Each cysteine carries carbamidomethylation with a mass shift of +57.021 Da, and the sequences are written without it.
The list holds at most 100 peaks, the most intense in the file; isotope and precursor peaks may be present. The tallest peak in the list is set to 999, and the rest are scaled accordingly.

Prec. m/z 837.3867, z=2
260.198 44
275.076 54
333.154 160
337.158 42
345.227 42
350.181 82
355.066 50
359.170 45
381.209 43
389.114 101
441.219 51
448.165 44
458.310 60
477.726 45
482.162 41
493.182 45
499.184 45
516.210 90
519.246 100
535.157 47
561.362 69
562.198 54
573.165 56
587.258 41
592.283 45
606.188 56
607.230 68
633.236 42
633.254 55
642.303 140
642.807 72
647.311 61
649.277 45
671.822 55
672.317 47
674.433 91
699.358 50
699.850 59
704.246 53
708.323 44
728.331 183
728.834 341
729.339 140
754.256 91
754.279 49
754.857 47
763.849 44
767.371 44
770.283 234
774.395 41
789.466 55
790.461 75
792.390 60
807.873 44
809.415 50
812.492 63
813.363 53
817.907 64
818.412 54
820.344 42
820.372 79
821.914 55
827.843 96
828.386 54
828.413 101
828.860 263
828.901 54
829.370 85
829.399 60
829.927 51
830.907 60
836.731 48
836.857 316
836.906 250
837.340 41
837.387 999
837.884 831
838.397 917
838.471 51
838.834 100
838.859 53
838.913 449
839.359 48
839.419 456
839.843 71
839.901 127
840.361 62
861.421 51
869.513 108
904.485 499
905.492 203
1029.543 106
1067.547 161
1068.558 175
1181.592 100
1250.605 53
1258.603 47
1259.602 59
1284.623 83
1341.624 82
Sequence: FANCNYN(deam)DISTLLK
Estimated confidence: confident
Modifications: deamidation on N7 | Chemical formula: C73H112N18O25S | Calculated monoisotopic mass: 1672.7767 Da | Precursor mass error: -10.6 ppm | Share of listed intensity explained: 38% | Cleavages seen: 10 of 13 | Order not fixed by the main ion series: S10-L12, L13-K14
Fragment ions:
260.198 y(2)
333.154 b(3)
493.182 b(4)
561.362 y(5)
607.230 b(5)
674.433 y(6)
728.331 y(12)++
754.857 y(13)-H2O++
763.849 y(13)++
770.283 b(6)
789.466 y(7)
828.386 p-H2O++
828.860 p-NH3++
837.387 p++
837.884 p++ isotope
904.485 y(8)
905.492 y(8) isotope
1067.547 y(9)
1068.558 y(9) isotope
1181.592 y(10)
1341.624 y(11)

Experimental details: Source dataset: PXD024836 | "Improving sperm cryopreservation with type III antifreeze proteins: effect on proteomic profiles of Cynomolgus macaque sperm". Sample details: organism: Macaca fascicularis; material: sperm. The proteins had been digested by trypsin. Spectra were acquired on timsTOF Pro.